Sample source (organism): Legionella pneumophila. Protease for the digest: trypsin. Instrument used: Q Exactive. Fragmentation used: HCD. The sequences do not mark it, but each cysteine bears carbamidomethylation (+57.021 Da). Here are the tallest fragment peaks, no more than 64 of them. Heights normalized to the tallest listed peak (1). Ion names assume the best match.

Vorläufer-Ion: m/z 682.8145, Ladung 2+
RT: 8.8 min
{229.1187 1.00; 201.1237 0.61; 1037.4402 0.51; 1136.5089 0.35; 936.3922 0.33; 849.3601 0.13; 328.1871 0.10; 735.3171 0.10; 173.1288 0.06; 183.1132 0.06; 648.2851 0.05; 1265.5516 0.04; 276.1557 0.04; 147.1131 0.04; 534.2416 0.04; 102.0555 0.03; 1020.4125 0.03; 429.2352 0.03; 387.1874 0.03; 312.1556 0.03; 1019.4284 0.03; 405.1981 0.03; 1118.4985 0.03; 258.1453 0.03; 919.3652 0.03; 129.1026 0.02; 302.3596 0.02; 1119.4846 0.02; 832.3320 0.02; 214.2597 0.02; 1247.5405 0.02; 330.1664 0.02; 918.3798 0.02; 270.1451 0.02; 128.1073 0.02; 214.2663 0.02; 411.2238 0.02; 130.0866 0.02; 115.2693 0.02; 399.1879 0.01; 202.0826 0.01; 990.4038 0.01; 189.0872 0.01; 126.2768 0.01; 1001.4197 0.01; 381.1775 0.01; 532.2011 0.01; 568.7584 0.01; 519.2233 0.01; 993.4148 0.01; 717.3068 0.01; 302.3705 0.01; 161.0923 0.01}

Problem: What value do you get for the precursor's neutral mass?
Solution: 1363.614 Da [(m/z − 1.00728) × 2].

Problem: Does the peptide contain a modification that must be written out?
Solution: None to report.

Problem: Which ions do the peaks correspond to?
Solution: y(1) +K 147.11 | y(2) +E 276.16 | y(3) +E 405.20 | y(4) +E 534.24 | y(5) +N 648.29 | y(6) +S 735.32 | y(7) +N 849.36 | y(8) +S 936.39 | y(9) +T 1037.44 | y(9)++ 519.22 | y(10) +V 1136.51 | y(10)++ 568.76 | y(11) +E 1265.55 | b(2) +VE 229.12 | b(3) +V 328.19 | b(4) +T 429.24 | y(1)-H2O 129.10 | y(1)-NH3 130.09 | y(2)-H2O 258.15 | y(3)-H2O 387.19 | y(6)-H2O 717.31 | y(7)-NH3 832.33 | y(8)-H2O 918.38 | y(8)-NH3 919.37 | y(9)-H2O 1019.43 | y(9)-NH3 1020.41 | y(10)-H2O 1118.50 | y(10)-NH3 1119.48 | y(11)-H2O 1247.54 | b(4)-H2O 411.22 | a(2) 201.12 | TS-CO internal 161.09 | TS internal 189.09 | SN internal 202.08 | EVT-H2O internal 312.16 | EVT internal 330.17 | immonium E 102.06

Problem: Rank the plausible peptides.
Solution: VEVTSNSNEEEK
Reliability: high